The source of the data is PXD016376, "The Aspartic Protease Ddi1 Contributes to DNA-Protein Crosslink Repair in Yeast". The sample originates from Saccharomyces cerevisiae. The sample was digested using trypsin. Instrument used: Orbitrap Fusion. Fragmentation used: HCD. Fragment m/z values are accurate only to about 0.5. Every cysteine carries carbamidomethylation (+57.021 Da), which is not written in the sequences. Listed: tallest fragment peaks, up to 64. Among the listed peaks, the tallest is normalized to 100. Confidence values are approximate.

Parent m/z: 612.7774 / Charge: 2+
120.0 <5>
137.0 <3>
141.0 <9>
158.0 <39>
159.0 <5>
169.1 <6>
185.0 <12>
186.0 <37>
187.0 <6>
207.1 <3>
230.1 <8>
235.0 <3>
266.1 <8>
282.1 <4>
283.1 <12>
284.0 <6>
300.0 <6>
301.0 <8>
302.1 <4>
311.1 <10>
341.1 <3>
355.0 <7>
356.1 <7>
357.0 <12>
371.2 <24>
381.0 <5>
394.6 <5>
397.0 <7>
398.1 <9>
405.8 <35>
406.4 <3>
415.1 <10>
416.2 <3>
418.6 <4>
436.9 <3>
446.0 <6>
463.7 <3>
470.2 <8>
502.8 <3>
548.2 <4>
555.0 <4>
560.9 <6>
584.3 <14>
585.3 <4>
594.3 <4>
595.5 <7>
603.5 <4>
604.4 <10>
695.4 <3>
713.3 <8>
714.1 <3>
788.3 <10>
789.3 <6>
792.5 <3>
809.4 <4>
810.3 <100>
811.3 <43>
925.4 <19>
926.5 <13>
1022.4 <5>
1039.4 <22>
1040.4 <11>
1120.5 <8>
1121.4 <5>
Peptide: NANDPENVGER[Label:13C(6)15N(4)] (0.99)
Mods: a heavy SILAC label on R11
Theoretical neutral mass: 1223.5406 Da
Matched intensity: 68%
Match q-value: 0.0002
Organism: Saccharomyces cerevisiae
Stretches of unproven order: N1-A2, G9-E10
Marked peaks: y_1 at 185.0; y_3 at 371.2; y_4 at 470.2; y_5 at 584.3; y_6 at 713.3; y_6++ at 357.0; y_7 at 810.3; y_7++ at 405.8; y_8 at 925.4; y_9 at 1039.4; b_2 at 186.0; b_3 at 300.0; b_4 at 415.1; b_10 at 1040.4; y_6-H2O at 695.4; b_2-NH3 at 169.1; b_3-H2O at 282.1; b_3-NH3 at 283.1; b_4-NH3 at 398.1; a_2 at 158.0; b_4 iso1 at 416.2; y_5 iso1 at 585.3; y_6 iso1 at 714.1; y_7 iso1 at 811.3; y_8 iso1 at 926.5